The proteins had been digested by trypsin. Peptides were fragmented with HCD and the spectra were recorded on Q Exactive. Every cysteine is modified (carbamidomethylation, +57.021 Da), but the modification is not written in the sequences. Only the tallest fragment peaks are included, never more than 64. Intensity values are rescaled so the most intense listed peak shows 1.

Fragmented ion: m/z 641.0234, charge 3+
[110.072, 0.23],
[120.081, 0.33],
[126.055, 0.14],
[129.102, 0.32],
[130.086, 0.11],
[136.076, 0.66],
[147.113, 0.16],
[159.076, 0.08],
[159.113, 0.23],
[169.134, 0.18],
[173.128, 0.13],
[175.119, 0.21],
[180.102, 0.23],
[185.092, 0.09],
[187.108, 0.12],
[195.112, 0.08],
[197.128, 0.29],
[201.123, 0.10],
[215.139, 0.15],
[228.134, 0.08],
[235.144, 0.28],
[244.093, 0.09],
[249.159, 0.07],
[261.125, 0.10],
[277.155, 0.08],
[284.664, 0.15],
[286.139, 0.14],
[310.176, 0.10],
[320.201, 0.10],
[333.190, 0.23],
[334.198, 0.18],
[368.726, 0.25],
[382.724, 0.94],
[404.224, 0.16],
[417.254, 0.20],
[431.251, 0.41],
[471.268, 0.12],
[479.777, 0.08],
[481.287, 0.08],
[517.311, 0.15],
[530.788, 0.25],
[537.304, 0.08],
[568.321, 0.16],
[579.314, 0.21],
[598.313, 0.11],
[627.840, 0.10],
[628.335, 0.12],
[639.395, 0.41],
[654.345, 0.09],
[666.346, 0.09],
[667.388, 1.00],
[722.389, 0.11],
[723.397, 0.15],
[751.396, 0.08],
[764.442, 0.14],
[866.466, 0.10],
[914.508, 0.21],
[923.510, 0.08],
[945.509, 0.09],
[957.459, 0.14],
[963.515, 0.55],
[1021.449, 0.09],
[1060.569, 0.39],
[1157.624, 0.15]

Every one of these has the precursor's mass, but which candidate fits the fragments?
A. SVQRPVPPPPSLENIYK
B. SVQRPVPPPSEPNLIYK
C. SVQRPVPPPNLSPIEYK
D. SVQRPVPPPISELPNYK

Option A.

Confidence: firm, 99%
Peak annotations:
m/z 129.102: y1-H2O+
m/z 130.086: y1-NH3+
m/z 136.076: immonium Y
m/z 147.113: y1+
m/z 159.113: a2+
m/z 169.134: internal-PV-CO
m/z 173.128: internal-SL-CO
m/z 185.092: internal-PS
m/z 187.108: b2+
m/z 195.112: internal-PP
m/z 197.128: internal-PV
m/z 201.123: internal-SL
m/z 228.134: internal-VQ
m/z 244.093: internal-EN
m/z 249.159: internal-IY-CO
m/z 277.155: internal-IY
m/z 284.664: b5++
m/z 310.176: y2+
m/z 334.198: b6++
m/z 382.724: b7++
m/z 431.251: b8++
m/z 471.268: b4+
m/z 479.777: b9++
m/z 481.287: internal-VQRP
m/z 530.788: y9++
m/z 537.304: y4+
m/z 568.321: b5+
m/z 579.314: y10++
m/z 627.840: y11++
m/z 639.395: a6+
m/z 654.345: internal-PSLENI
m/z 666.346: y5+
m/z 667.388: b6+
m/z 764.442: b7+
m/z 866.466: y7+
m/z 945.509: y8-H2O+
m/z 963.515: y8+
m/z 1060.569: y9+
m/z 1157.624: y10+